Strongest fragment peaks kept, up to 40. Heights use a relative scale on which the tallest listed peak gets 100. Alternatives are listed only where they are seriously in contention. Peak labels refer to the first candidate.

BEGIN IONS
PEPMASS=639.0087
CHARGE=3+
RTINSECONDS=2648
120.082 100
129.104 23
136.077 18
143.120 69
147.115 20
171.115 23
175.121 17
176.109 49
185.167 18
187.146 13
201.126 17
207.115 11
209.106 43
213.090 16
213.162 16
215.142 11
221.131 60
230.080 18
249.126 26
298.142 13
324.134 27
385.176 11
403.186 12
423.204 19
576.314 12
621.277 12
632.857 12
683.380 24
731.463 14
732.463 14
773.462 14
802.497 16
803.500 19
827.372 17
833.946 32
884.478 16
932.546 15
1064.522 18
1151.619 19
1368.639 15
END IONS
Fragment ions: 147.115 -> y1 +K; 773.462 -> y7; 1151.619 -> y10 +SYQ; 576.314 -> y10^2; 632.857 -> y11^2 +L; 683.380 -> y12^2 +T; 833.946 -> y15^2 +SDV; 884.478 -> y16^2 +T; 249.126 -> b2 +FT; 129.104 -> y1-H2O; 221.131 -> a2; 403.186 -> TSDV internal; 120.082 -> immonium F; 136.077 -> immonium Y
Proposed sequence: FTSDVTLSYQGKDVNLK
Probability: 90%
Alternative assignments: -
Modifications: none
Formula: C85H135N21O29
Calculated monoisotopic mass: 1913.9735 Da
Precursor mass error: +16.1 ppm
Bond coverage: 7 of 16
Measured neutral mass: 1914.004 Da
Order not fixed by the main ion series: S3-V5, S8-Q10, G11-L16

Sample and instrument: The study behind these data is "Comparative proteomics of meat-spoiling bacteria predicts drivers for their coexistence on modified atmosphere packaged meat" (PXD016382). Experimental condition: material: bacterial cells; medium: meat simulation medium; time: exponential growth phase. The sample was digested using trypsin. The measurements used Q Exactive HF-X as the mass spectrometer and HCD for fragmentation.